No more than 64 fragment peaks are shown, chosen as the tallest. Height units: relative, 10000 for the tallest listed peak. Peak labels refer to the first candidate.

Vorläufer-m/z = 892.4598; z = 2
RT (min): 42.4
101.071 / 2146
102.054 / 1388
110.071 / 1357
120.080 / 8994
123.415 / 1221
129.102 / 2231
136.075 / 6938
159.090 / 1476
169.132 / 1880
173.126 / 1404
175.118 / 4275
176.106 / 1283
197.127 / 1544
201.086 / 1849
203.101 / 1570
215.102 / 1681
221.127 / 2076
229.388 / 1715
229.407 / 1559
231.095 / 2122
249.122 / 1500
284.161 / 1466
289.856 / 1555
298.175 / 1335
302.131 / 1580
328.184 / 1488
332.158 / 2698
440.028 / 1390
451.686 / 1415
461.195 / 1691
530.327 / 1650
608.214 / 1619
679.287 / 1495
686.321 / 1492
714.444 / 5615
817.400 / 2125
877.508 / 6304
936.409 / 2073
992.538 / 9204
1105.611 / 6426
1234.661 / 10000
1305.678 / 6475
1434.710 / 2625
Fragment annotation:
175.118 y(1)
530.327 y(4)
714.444 y(6)
877.508 y(7)
992.538 y(8)
1105.611 y(9)
1234.661 y(10)
249.122 b(2)
679.287 b(6)
332.158 b(3)-H2O
461.195 b(4)-H2O
221.127 a(2)
201.086 int(EA)
203.101 int(TT)
231.095 int(TE)
302.131 int(TEA)
102.054 imm(E)
120.080 imm(F)
136.075 imm(Y)
Likeliest peptide: FTTEAEIDYAIELIR (prob. 0.99)
PTMs: none
Theoretical neutral mass: 1782.9040 Da
Precursor error: +0.6 ppm
Cleavages seen: 8 of 14
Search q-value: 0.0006
Protein: Cysteine desulfurase IscS (iscS, Q9KTY2)
Residues: 360-374
Measured neutral mass: 1782.905 Da

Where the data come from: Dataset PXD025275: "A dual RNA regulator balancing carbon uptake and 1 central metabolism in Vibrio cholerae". Organism of origin: Vibrio cholerae O1 biovar El Tor str. N16961. Conditions of this sample: material: cell lysate immunoprecipitate; genotype: wild type with empty vector control; treatment: anti-FLAG pull-down; medium: LB; time: mid-log phase. Proteolysis was carried out with trypsin. The instrument was Q Exactive Plus, and the fragmentation method was HCD.